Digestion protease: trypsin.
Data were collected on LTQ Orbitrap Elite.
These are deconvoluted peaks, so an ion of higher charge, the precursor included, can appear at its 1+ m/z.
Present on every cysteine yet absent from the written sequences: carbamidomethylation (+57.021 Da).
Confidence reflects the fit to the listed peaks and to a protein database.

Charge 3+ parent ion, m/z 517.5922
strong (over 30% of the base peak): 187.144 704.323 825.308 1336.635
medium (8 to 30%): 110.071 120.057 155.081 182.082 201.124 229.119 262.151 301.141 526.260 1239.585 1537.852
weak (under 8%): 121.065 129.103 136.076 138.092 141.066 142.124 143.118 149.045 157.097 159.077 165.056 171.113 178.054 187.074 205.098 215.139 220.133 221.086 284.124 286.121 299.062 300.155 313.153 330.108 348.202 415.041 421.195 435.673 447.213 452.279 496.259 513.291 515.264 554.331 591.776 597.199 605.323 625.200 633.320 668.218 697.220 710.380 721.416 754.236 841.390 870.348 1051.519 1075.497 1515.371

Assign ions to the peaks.
262.151 → y2 +SR
704.323 → y6
841.390 → y7 +H
421.195 → y7++
1051.519 → y9 +PL
526.260 → y9++
591.776 → y10++ +M
1239.585 → y11 +G
1336.635 → y12 +P
215.139 → b2 +TI
710.380 → b7
187.144 → a2
155.081 → internal-PG
286.121 → internal-PGM
348.202 → internal-PLH
496.259 → internal-PGMPL
633.320 → internal-PGMPLH
110.071 → Imm-H

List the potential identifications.
1. TIPGMPLHPETDSR | 99%